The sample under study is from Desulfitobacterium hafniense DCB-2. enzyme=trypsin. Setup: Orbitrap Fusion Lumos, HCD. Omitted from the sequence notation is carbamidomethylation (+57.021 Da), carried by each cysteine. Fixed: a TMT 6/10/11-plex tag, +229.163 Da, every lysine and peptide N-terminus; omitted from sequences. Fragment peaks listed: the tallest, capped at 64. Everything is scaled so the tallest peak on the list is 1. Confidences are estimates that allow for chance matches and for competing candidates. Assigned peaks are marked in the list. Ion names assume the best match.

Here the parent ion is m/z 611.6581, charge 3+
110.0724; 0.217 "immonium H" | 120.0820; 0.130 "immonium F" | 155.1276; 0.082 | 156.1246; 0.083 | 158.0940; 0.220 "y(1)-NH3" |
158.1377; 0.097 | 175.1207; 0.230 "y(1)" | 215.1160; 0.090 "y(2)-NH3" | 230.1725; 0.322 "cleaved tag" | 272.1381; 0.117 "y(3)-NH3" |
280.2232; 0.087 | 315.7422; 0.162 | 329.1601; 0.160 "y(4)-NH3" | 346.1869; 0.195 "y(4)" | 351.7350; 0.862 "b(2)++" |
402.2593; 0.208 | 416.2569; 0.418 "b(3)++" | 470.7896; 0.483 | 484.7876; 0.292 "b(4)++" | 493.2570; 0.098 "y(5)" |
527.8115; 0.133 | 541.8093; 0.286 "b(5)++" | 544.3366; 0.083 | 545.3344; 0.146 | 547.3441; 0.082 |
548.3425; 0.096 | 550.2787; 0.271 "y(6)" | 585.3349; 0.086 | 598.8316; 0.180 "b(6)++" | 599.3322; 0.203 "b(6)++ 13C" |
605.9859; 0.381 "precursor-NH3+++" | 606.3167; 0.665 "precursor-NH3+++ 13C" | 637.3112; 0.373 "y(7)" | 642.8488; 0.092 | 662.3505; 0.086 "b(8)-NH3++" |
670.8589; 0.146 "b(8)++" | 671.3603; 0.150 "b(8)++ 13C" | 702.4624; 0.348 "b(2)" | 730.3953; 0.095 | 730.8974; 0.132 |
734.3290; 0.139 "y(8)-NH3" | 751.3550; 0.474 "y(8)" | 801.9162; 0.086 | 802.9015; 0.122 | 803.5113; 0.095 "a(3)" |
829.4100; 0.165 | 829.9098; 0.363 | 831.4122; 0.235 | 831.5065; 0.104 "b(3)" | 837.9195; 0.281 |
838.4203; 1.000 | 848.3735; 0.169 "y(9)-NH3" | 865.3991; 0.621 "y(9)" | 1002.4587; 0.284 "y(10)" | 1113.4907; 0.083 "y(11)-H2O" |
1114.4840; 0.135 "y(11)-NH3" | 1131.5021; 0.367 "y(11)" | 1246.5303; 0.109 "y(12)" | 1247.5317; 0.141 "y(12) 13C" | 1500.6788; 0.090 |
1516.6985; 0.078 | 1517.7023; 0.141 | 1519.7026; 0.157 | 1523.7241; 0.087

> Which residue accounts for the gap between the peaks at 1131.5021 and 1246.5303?
The peaks are 115.0282 apart, matching aspartate (D) with residue mass 115.0269.

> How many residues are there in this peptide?
Its length is 13 residues.

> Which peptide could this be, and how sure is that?
1) KDEHNNSGFGGGR - near certain, 99%

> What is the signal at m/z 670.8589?
The ion b(8)++ gives the peak at m/z 670.8589; it corresponds to the first 8 residues (KDEHNNSG), charge 2+.